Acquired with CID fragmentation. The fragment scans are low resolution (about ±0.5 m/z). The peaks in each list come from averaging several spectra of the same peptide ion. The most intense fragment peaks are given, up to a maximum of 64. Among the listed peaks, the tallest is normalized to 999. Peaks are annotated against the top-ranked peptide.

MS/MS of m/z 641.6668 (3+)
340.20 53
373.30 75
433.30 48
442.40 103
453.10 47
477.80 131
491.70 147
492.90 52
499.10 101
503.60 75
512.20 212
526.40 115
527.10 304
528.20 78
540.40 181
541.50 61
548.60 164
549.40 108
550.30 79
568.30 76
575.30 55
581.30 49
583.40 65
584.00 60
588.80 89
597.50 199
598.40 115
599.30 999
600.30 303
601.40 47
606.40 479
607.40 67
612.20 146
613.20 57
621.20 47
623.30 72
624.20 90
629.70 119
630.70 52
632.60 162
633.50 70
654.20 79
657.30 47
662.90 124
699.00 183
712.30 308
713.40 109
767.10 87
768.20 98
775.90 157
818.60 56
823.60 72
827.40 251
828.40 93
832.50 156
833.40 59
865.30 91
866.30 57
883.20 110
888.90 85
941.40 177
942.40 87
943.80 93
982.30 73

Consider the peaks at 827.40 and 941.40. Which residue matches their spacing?
The observed gap, 114.00, agrees with the residue mass of asparagine (N), 114.04.

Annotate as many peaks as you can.
  599.30 y5
  606.40 b10 2+
  712.30 y6
  527.10 b4
  600.30 y5 isotope
  827.40 y7
  699.00 y12 2+
  941.40 y8
  548.60 b9 2+
  775.90 b13 2+
  832.50 b14 2+
  491.70 b8 2+
  612.20 a5
  662.90 b11 2+
  883.20 b7
  713.40 y6 isotope
  442.40 b7 2+ or b11 3+
  499.10 a4
  768.20 b6
  828.40 y7 isotope
  865.30 b7-H2O
  942.40 y8 isotope
  888.90 b15 2+
  528.20 b4 isotope
  373.30 y3
  982.30 b8
  581.30 y5-H2O

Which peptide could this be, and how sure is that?
  E[Glu->pyro-Glu]YDHIKDVNDLPELLK	0.99

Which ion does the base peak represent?
m/z 599.30: y5, the last 5 residues (PELLK), charge 1+.

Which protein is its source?
Inorganic pyrophosphatase (ppa, P0A7A9), residues 117 to 132.

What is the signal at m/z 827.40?
m/z 827.40 is labelled y7, which refers to the last 7 residues (DLPELLK), charge 1+.